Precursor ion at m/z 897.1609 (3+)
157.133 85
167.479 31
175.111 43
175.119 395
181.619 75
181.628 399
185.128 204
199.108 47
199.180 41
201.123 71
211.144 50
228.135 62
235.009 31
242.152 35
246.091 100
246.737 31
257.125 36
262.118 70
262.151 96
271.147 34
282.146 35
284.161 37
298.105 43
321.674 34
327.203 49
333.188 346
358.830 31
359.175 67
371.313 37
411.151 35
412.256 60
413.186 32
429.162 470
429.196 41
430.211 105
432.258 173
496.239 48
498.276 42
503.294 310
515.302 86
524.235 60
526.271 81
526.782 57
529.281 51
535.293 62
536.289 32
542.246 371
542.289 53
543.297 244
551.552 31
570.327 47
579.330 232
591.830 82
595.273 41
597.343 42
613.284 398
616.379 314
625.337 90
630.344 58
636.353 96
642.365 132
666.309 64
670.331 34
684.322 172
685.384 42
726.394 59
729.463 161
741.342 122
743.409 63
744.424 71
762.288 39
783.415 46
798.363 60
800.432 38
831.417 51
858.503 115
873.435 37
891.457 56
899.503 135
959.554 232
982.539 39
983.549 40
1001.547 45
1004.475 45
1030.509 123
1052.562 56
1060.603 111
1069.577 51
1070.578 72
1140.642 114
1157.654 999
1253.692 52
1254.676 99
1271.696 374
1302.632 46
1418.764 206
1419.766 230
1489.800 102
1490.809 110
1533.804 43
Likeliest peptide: AIMNLVTGVTSLAFNPTTEILAVASR - 99%
PTMs: none
Calculated mass: 2688.4520 Da
Intensity explained: 61%
Backbone bonds with an ion: 21 of 25
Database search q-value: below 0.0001
Observed mass: 2688.461 Da
Fragment annotation: 157.13 -> a2 | 175.12 -> y1 | 185.13 -> b2 | 199.11 -> internal PT | 201.12 -> internal VT | 228.14 -> internal NL | 242.15 -> internal AVA | 246.09 -> internal MN | 262.12 -> internal FN | 262.15 -> y2 | 327.20 -> internal NLV | 333.19 -> y3 | 359.18 -> internal IMN | 413.19 -> b4-NH3 | 429.20 -> internal PTTE | 430.21 -> b4 | 432.26 -> y4 | 503.29 -> y5 | 515.30 -> a5 | 526.27 -> b5-NH3 | 543.30 -> b5 | 570.33 -> y11-H2O(2+) | 579.33 -> y11(2+) | 616.38 -> y6 | 625.34 -> b6-NH3 | 636.35 -> y12(2+) | 642.37 -> b6 | 729.46 -> y7 | 743.41 -> b7 | 783.42 -> b8-NH3 | 800.43 -> b8 | 858.50 -> y8 | 899.50 -> b9 | 959.55 -> y9 | 982.54 -> b10-H2O | 983.55 -> b10-H2O M+1 | 1060.60 -> y10 | 1069.58 -> b11-H2O | 1157.65 -> y11 | 1253.69 -> b13-H2O | 1254.68 -> b13-NH3 | 1271.70 -> b13 | 1418.76 -> b14 | 1419.77 -> b14 M+1 | 1489.80 -> y14 | 1490.81 -> y14 M+1

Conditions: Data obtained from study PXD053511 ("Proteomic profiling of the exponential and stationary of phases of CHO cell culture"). The sample analysed here came from Cricetulus griseus. Peptides were generated by digestion with trypsin. MS/MS on Orbitrap Eclipse, fragmentation by HCD.